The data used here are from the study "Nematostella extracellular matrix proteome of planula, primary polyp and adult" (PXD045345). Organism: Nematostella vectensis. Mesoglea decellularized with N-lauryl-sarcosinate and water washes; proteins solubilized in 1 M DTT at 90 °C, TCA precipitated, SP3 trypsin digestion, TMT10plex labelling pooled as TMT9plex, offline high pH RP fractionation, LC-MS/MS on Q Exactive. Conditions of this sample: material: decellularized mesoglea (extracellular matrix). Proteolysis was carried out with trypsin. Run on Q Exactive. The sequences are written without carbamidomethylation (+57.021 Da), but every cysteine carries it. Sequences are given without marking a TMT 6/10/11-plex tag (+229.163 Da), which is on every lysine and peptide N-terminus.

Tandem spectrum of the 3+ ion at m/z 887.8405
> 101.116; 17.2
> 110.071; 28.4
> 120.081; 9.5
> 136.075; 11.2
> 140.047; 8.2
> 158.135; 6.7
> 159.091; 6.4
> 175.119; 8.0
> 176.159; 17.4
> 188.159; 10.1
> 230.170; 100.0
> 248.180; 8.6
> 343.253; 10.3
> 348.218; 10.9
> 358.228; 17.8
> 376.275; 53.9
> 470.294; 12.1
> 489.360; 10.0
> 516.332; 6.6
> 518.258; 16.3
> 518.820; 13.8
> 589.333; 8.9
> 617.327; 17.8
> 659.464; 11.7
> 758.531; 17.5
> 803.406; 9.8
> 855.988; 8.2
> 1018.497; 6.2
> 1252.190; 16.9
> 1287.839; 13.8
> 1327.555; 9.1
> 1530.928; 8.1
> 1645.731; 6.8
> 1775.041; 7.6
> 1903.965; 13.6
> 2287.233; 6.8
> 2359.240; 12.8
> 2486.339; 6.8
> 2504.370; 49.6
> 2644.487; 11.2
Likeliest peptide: QCVWTNINEGKDVGLIK
Conf.: 0.99
Mods: only the fixed ones; Precursor error: +2.6 ppm; Bond coverage: 11 of 16; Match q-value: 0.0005; Organism: Nematostella vectensis; Residues whose order the peaks leave open: T5-N6, N8-E9, G10-D12, G14-L15
Fragment matches: 376.275 -> y1+, 489.360 -> y2+, 659.464 -> y4+, 758.531 -> y5+, 1287.839 -> y8+, 1530.928 -> y10+, 358.228 -> b1+, 518.258 -> b2+, 617.327 -> b3+, 803.406 -> b4+, 1018.497 -> b6+, 1903.965 -> b12+, 2287.233 -> y16-NH3+, 589.333 -> a3+, 159.091 -> Imm-W, 230.170 -> whole tag